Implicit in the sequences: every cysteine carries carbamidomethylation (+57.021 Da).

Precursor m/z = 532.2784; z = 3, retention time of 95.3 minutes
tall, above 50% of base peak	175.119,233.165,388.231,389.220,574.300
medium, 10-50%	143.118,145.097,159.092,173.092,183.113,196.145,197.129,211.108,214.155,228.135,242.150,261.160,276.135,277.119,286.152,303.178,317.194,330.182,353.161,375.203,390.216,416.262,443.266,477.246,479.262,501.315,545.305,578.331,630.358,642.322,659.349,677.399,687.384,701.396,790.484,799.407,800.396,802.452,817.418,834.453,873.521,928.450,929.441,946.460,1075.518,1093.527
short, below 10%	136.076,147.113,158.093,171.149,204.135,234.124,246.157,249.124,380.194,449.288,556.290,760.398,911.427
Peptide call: IFQIFEGTNEIQR, probability 99%
From protein: Acyl-CoA dehydrogenase, C-terminal domain protein (acdA, D5REL3); Location: 356-368; Organism: Fusobacterium nucleatum; Residues whose order the peaks leave open: I1-F2
Peaks accounted for: 158.093 (y1-NH3), 175.119 (y1), 233.165 (a2), 261.160 (b2), 286.152 (y2-NH3), 303.178 (y2), 330.182 (y5++), 389.220 (b3), 416.262 (y3), 545.305 (y4), 642.322 (y5-NH3), 659.349 (y5), 760.398 (y6), 799.407 (y7-H2O), 800.396 (y7-NH3), 817.418 (y7), 928.450 (y8-H2O), 929.441 (y8-NH3), 946.460 (y8), 1075.518 (y9-H2O), 1093.527 (y9)

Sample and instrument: Derived from Fusobacterium nucleatum subsp. nucleatum ATCC 23726. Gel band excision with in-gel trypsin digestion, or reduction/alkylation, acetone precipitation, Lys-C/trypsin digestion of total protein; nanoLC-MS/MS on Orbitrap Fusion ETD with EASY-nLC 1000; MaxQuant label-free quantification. Digestion protease: trypsin. The measurements used Orbitrap Fusion as the mass spectrometer and HCD for fragmentation.